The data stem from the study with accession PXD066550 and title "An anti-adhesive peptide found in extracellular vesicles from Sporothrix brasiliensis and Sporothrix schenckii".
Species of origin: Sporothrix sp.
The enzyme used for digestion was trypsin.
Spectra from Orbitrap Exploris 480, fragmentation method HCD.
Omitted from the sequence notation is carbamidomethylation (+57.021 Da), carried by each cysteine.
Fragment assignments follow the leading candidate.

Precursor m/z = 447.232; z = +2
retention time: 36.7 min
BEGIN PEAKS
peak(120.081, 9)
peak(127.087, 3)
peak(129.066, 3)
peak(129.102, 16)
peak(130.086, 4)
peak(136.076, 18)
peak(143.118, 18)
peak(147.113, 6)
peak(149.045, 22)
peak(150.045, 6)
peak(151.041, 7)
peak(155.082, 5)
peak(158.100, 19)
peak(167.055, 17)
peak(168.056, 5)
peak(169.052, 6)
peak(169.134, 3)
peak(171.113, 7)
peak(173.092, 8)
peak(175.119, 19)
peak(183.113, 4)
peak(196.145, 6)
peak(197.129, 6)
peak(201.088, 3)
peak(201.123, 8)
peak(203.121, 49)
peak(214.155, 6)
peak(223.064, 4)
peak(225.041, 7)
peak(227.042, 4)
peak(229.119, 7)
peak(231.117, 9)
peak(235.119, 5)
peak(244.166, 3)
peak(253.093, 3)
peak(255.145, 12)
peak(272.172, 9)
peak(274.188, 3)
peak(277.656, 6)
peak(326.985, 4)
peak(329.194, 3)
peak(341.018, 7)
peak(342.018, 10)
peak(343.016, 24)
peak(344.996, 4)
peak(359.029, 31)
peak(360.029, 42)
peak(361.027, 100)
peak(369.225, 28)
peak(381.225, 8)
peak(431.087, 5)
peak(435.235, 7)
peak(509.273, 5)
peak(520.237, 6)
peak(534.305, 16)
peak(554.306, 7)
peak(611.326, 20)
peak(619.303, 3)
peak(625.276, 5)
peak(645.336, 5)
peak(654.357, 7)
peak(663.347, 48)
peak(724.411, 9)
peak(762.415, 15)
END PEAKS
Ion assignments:
mz,ion
175.12,y1 +R
272.17,y2 +P
435.24,y3 +Y
534.31,y4 +V
663.35,y5 +E
762.42,y6 +V
231.12,b2 +MV
255.15,y2-17
645.34,y5-18
203.12,a2
136.08,imm(Y)
Matches:
1. MVEVYPR (confident, 99%)
Intensity explained: 27% | Cleavages seen: 6 of 6 | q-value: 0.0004 | Measured neutral mass: 892.449 Da | Stretches of unproven order: none